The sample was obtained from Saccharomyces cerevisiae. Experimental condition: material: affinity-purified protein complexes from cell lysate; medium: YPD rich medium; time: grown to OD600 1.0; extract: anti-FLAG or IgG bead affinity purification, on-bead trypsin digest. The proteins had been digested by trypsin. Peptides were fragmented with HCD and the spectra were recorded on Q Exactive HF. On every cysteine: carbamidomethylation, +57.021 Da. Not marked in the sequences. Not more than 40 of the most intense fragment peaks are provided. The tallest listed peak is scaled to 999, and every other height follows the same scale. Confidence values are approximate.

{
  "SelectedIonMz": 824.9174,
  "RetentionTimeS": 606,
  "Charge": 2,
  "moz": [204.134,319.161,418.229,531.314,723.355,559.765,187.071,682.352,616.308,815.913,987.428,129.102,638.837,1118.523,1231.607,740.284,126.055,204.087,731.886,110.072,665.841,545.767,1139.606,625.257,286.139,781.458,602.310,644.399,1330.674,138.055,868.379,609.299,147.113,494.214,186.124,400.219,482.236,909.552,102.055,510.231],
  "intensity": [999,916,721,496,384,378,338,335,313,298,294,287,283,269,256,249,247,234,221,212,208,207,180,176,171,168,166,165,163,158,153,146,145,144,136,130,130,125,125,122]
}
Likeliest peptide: GEVSHDDKHIIVDGK, probability 99%
Modified residues: none; Elemental formula: C70H113N21O25; Precursor error: -0.8 ppm; Intensity explained: 89%; Backbone bonds with an ion: 13 of 14; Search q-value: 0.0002; Protein match: Glyceraldehyde-3-phosphate dehydrogenase 3 (TDH3, P00359); Position in protein: 56-70; Observed mass: 1647.820 Da
Peak annotations: y1 147.113 | y2 204.134 | y3 319.161 | y4 418.229 | y5 531.314 | y6 644.399 | y7 781.458 | y8 909.552 | y10 1139.606 | y11++ 638.837 | y12++ 682.352 | y13++ 731.886 | b2 187.071 | b3 286.139 | b5 510.231 | b6 625.257 | b7 740.284 | b8 868.379 | b10 1118.523 | b10++ 559.765 | b11 1231.607 | b11++ 616.308 | b12 1330.674 | b12++ 665.841 | b13++ 723.355 | y1-H2O 129.102 | y2-H2O 186.124 | y4-H2O 400.219 | b9-H2O 987.428 | b9-H2O++ 494.214 | a5 482.236 | precursor-H2O++ 815.913 | immonium E 102.055 | immonium H 110.072